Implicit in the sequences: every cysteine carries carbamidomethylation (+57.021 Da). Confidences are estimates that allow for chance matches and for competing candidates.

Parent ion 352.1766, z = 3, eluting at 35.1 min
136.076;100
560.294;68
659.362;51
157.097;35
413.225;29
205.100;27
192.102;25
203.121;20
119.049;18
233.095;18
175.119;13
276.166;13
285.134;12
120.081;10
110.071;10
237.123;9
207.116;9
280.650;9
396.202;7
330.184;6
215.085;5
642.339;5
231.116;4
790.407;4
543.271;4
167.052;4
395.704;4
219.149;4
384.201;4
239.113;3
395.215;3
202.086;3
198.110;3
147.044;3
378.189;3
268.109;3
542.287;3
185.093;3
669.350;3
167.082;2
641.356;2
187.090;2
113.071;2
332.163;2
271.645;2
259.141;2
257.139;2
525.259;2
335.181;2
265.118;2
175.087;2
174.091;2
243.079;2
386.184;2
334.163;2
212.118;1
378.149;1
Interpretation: YTMVFHTR [very high]
Modified residues: none; Chemical formula: C48H71N13O12S; Precursor neutral mass: 1053.508 Da; Order taken from the database: Y1-T2
Identified fragments:
m/z 110.071: imm(H)
m/z 120.081: imm(F)
m/z 136.076: imm(Y)
m/z 175.119: y1
m/z 198.110: y3-H2O++
m/z 203.121: int MV-CO
m/z 205.100: int TM-CO
m/z 207.116: y3++
m/z 215.085: int TM-H2O
m/z 231.116: int MV
m/z 233.095: int TM
m/z 237.123: a2
m/z 239.113: int HT
m/z 257.139: int FH-CO
m/z 259.141: y2-NH3
m/z 265.118: b2
m/z 271.645: y4-H2O++
m/z 276.166: y2
m/z 280.650: y4++
m/z 285.134: int FH
m/z 330.184: y5++
m/z 332.163: int TMV
m/z 378.149: b3-H2O
m/z 384.201: int VFH
m/z 386.184: int FHT
m/z 395.215: y3-H2O
m/z 395.704: y6++
m/z 396.202: y3-NH3
m/z 413.225: y3
m/z 542.287: y4-H2O
m/z 543.271: y4-NH3
m/z 560.294: y4
m/z 641.356: y5-H2O
m/z 642.339: y5-NH3
m/z 659.362: y5
m/z 790.407: y6

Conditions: Biological source: Homo sapiens. Proteolytic enzyme: trypsin. The fragmentation method was HCD.